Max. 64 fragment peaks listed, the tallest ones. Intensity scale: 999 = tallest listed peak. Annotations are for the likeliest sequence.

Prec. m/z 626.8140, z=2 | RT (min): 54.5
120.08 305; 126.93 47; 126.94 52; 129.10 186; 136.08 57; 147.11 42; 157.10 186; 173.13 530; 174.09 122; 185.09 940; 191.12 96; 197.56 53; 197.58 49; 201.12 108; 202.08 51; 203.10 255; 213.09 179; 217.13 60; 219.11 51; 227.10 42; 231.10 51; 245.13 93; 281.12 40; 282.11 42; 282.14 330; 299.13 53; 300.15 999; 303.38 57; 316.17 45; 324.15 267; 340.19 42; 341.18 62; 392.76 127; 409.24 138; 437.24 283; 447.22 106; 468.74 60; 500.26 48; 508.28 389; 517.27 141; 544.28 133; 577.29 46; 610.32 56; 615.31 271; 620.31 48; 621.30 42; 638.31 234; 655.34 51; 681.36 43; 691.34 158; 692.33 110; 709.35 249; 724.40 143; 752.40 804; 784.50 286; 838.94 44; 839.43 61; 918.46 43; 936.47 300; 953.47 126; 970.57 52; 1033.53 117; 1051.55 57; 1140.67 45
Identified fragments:
mz,ion
120.08,immonium F
174.09,a(2)+
185.09,y(2)-H2O+
202.08,b(2)+
203.10,y(2)+
217.13,int PF-CO
227.10,int PE
245.13,int PF
281.12,b(3)-H2O+
282.11,b(3)-NH3+
282.14,y(3)-H2O+
299.13,b(3)+
300.15,y(3)+
316.17,int APF
324.15,int PPE
437.24,int PPEI
447.22,y(4)+
508.28,int PPEIA
544.28,y(5)+
610.32,a(6)+
615.31,y(6)+
620.31,b(6)-H2O+
621.30,b(6)-NH3+
638.31,b(6)+
681.36,a(7)+
691.34,b(7)-H2O+
692.33,b(7)-NH3+
709.35,b(7)+
839.43,y(8)-H2O+
936.47,y(9)-H2O+
953.47,b(9)+
1033.53,y(10)-H2O+
1051.55,y(10)+
Candidate peptides:
- NSPPEIAPFPSP (secure, 99%)
Modifications: none | Elemental formula: C58H85N13O18 | Precursor error: -0.1 ppm | Bond coverage: 7 of 11 | Measured neutral mass: 1251.613 Da

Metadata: Proteins were proteolysed with trypsin. Fragmentation | HCD.